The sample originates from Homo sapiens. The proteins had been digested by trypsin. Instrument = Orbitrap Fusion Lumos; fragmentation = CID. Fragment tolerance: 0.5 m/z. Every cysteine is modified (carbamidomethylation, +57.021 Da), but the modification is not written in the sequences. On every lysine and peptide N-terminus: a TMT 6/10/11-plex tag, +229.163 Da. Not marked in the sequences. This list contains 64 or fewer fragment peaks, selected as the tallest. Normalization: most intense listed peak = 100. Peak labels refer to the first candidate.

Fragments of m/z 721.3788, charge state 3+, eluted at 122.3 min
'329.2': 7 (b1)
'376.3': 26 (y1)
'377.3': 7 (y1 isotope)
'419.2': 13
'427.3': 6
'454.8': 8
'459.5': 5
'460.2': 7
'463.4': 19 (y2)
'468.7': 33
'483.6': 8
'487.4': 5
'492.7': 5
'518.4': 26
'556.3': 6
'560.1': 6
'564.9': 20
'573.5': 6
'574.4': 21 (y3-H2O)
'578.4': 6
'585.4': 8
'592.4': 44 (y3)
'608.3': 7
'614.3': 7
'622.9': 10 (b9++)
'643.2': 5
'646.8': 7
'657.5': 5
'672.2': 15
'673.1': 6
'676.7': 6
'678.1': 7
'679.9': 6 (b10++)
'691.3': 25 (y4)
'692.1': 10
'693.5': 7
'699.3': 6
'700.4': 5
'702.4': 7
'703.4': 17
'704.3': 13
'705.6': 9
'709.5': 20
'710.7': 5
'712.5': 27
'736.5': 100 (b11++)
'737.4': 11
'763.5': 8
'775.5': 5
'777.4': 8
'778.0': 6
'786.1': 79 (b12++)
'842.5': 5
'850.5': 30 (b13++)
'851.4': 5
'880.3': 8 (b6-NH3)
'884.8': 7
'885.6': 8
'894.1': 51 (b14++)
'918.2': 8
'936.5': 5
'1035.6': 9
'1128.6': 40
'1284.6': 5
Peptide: VPDPQMSMENLVESK
Reliability: 0.99
Mass error: -0.9 ppm; Share of listed intensity explained: 47%; Bonds covered: 7 of 14; Source protein: Phosphatidylinositol 3-kinase catalytic subunit type 3 (PIK3C3, Q8NEB9); Position in protein: 255-269; Organism: Homo sapiens; Stretches of unproven order: P2-E9